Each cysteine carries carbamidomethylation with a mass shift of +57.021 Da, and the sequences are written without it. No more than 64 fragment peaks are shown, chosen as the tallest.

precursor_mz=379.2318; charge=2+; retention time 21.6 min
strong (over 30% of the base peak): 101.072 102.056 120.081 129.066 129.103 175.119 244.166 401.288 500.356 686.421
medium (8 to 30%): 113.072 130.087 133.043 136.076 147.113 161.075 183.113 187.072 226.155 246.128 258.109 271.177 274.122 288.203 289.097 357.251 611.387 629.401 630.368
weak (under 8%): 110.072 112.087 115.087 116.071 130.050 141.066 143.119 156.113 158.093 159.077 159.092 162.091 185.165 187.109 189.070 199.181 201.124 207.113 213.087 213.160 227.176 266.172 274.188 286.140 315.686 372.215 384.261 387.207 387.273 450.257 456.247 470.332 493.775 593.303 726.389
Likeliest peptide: AGEVLLR
Estimated confidence: tentative
Not ruled out: AGEVLIR - tentative
Leucine and isoleucine cannot be told apart here.
Ions assigned under the best match: a2 (101.072), b2 (129.066), y1 (175.119), y4 (500.356), y3 (401.288), immonium E (102.056), y6 (686.421), y5 (629.401), y2 (288.203), b3 (258.109), y2-NH3 (271.177), y5-H2O (611.387), y1-NH3 (158.093), int GEV (286.140), immonium R-NH3 (112.087), y3-NH3 (384.261)
Probable co-eluting peptide: GACLLPK, 2+, precursor 379.71. Ions: y1 (147.113), y2 (244.166), b3 (289.097), y3 (357.251), y4 (470.332), y5 (630.368)

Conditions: The digestion used trypsin. Which instrument and fragmentation? Q Exactive HF and HCD.